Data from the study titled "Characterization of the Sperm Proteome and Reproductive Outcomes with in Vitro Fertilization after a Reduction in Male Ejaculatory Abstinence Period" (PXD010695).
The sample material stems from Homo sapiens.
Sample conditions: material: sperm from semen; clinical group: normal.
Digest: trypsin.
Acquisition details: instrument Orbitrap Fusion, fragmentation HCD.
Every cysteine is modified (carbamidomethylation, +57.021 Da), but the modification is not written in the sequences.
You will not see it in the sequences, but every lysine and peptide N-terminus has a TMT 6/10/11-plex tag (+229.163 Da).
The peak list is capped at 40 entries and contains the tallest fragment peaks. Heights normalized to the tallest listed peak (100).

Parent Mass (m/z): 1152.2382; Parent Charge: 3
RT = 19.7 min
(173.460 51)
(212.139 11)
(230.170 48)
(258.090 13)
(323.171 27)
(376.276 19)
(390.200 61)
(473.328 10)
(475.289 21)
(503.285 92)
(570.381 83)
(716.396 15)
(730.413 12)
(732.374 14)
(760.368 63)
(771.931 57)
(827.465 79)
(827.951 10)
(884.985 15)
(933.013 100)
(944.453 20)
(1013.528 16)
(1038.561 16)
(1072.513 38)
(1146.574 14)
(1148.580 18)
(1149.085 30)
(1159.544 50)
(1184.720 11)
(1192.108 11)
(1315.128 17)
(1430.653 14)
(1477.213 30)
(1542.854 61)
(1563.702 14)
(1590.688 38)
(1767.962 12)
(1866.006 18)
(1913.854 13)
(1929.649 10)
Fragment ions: 230.170: cleaved tag, 258.090: int. PC, 323.171: int. PPQ, 376.276: y1, 390.200: b1, 473.328: y2, 475.289: a2, 503.285: b2, 570.381: y3, 716.396: int. PCTK, 730.413: y4, 732.374: a4, 760.368: b4, 771.931: y9++, 827.465: y5, 933.013: y12++, 944.453: b6, 1072.513: b7, 1148.580: y16++, 1149.085: y16++ 13C, 1159.544: b8, 1184.720: y6, 1192.108: y17++, 1430.653: b11, 1542.854: y9, 1590.688: b12, 1767.962: y11
Peptide call: CLPCPSQSPSSCPPQPCTKPCPPK
Confidence: very strong
PTMs: only the fixed ones | Calculated mass: 3453.6944 Da | Precursor error: -0.5 ppm | Matched intensity: 81% | Bond coverage: 16 of 23 | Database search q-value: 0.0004 | Protein: Late cornified envelope-like proline-rich protein 1 (LELP1, Q5T871) | Residues: 58-81 | Protein's organism: Homo sapiens | Precursor neutral mass: 3453.693 Da | Order taken from the database: P3-C4, P5-S6, P9-S11, P14-Q15, P16-T18